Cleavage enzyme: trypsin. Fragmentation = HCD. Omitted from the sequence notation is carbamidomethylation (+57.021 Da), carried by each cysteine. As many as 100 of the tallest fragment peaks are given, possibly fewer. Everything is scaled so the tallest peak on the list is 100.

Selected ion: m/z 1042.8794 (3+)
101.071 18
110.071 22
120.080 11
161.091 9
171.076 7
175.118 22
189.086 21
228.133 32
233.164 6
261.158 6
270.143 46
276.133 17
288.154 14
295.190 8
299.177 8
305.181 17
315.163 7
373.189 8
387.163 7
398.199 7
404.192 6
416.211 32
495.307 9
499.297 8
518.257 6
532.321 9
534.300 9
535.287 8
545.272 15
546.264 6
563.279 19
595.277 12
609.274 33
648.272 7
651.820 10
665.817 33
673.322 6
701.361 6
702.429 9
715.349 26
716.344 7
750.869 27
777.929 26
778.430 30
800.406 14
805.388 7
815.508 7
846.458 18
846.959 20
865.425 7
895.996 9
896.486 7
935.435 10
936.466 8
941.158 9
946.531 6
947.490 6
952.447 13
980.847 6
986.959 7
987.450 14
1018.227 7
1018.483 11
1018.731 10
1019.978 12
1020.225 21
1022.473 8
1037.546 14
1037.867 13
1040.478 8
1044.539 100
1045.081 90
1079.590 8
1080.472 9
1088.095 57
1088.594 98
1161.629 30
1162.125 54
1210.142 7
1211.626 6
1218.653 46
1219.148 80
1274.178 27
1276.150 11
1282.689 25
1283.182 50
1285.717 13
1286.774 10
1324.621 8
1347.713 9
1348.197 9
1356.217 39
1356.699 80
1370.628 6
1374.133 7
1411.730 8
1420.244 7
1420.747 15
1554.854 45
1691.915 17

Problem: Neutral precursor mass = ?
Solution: Multiplying (m/z − 1.00728) by 3 gives a neutral mass of 3125.616 Da.

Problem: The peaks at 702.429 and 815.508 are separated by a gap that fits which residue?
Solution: The peaks are 113.079 apart, matching leucine or isoleucine (L/I) with residue mass 113.084.

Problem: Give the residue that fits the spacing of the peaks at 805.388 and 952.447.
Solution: The spacing comes out at 147.059. That corresponds to phenylalanine (F), residue mass 147.068.

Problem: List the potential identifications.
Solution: TSVQFQNFSPTVVHPGDLQTQLAVQTKR
Estimated probability: 0.99
Alternative assignments: none

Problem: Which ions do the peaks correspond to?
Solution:
101.071 → imm. Q
110.071 → imm. H
120.080 → imm. F
161.091 → a2
171.076 → b2-18
175.118 → y1
189.086 → b2
270.143 → b3-18
288.154 → b3
315.163 → SVQ internal
398.199 → b4-18
404.192 → QFQ internal
416.211 → b4
532.321 → y4
534.300 → PTVVH internal
535.287 → a5
545.272 → b5-18
546.264 → b5-17
563.279 → b5
673.322 → b6-18
702.429 → y6
777.929 → y14^2
778.430 → y14^2+i
805.388 → b7
815.508 → y7
846.458 → y15^2
846.959 → y15^2+i
895.996 → y16^2
935.435 → b8-17
952.447 → b8
1022.473 → b9-17
1079.590 → y20-17^2
1088.095 → y20^2
1088.594 → y20^2+i
1161.629 → y21^2
1162.125 → y21^2+i
1210.142 → y22-17^2
1218.653 → y22^2
1219.148 → y22^2+i
1274.178 → y23-17^2
1282.689 → y23^2
1283.182 → y23^2+i
1347.713 → y24-17^2
1356.217 → y24^2
1411.730 → y25-17^2
1420.244 → y25^2
1420.747 → y25^2+i
1554.854 → y14
1691.915 → y15

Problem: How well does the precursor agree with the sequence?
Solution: -3.0 ppm, based on a calculated m/z of 1042.8825.

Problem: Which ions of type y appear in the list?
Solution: y1, y4, y6, y7, y14, y15, y16, y20, y21, y22, y23, y24 and y25.

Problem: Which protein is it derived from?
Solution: AP-2 complex subunit alpha-1 (AP2A1, O95782), residues 784 to 811.